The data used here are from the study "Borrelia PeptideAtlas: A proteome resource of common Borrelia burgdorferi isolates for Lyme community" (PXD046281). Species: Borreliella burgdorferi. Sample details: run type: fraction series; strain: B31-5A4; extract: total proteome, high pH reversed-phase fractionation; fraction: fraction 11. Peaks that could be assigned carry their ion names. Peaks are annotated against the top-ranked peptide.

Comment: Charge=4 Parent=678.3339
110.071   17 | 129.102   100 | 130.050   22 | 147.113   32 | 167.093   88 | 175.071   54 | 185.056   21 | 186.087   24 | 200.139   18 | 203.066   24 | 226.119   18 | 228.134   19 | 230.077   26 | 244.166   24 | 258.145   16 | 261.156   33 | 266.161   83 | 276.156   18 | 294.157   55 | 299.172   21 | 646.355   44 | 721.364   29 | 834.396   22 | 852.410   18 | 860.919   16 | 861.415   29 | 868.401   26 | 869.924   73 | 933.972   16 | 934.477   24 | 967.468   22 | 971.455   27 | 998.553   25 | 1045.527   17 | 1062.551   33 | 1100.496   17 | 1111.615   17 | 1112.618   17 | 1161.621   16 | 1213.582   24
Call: none found
Neutral mass: 2709.306 Da